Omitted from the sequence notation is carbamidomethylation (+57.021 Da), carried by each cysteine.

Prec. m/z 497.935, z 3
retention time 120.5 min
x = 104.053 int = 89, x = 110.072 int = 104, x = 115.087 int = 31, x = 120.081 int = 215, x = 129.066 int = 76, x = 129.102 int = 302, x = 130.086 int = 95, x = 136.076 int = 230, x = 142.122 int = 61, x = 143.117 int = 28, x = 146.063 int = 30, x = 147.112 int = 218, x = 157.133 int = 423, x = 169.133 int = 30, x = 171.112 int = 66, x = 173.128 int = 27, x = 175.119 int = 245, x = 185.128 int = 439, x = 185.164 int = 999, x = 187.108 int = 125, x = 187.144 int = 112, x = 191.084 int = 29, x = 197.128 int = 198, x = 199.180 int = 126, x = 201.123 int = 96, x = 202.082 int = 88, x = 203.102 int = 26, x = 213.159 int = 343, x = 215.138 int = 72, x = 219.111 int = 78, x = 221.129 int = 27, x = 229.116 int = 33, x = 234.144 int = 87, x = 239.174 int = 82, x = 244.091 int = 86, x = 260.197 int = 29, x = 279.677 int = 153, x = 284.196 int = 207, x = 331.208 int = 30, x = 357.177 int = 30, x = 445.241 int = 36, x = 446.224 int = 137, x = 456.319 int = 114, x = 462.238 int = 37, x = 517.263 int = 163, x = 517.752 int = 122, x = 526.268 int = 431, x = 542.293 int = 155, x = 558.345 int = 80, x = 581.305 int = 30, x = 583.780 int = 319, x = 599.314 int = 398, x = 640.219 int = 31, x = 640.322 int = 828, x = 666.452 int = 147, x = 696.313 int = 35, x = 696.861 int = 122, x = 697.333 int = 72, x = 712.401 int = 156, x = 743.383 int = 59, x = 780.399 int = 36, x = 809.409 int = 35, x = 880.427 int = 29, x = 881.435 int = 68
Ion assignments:
175.119	y1
558.345	y4
279.677	y4^2
462.238	y7^2
526.268	y8^2
583.780	y9^2
640.322	y10^2
696.861	y11^2
213.159	b2
743.383	y6-NH3
517.263	y8-H2O^2
517.752	y8-NH3^2
185.164	a2
201.123	int(ID-CO)
229.116	int(ID)
244.091	int(DQ)
357.177	int(IDQ)
136.076	Imm-Y
Interpretation: VIIDQYSDINRR (99%)
Molecular formula: C64H106N20O21
Monoisotopic mass: 1490.7841 Da
Bond coverage: 7 of 11
Protein: Dystrophin (TRIADDRAFT_30356, B3S724)
Protein positions: 350-361
Observed mass: 1490.783 Da
Order not fixed by the main ion series: Y6-D8, I9-R11

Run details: The sample was taken from Trichoplax sp. H2. Conditions of this sample: material: whole animals. Protein cleavage by trypsin. Fragmentation: HCD; instrument: Q Exactive.